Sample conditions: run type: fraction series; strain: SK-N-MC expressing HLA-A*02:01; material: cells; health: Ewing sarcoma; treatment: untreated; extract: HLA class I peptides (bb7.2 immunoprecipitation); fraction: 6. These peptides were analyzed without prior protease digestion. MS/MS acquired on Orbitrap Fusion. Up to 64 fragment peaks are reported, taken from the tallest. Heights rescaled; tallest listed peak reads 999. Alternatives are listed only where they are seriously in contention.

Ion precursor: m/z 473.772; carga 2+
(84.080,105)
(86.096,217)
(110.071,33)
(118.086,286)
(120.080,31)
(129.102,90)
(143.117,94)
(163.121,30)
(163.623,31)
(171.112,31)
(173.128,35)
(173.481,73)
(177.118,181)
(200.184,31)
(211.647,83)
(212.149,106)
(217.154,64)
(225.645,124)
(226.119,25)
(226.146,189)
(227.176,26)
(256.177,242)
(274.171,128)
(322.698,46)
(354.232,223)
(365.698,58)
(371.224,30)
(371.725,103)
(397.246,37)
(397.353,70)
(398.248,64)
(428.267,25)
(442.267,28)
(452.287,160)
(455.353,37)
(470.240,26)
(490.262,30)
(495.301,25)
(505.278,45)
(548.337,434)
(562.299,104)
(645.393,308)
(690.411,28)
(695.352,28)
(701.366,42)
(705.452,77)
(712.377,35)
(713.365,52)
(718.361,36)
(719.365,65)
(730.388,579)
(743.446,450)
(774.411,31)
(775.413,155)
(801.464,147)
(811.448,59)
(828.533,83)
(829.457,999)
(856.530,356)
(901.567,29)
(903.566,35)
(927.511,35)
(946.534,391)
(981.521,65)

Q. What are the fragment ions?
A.
b8: 829.46
b7: 730.39
prec: 946.53
y1: 118.09
a8: 801.46
imm. K-NH3: 84.08
b5: 562.30
y2: 217.15
b8-H2O: 811.45
b7²⁺: 365.70
b7-NH3: 713.37
b4: 505.28
b7-H2O: 712.38
imm. F: 120.08
y5: 442.27
GPA internal: 226.12

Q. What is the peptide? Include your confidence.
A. KTFQGPAVV - confident

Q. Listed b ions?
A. b4, b5, b7 and b8.

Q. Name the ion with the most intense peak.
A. Assignment for m/z 829.457: b8, i.e. the first 8 residues (KTFQGPAV), charge 1+.

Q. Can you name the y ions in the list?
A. y1, y2 and y5.

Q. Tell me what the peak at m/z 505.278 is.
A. Ion b4 is the peak at m/z 505.278: the first 4 residues (KTFQ), charge 1+.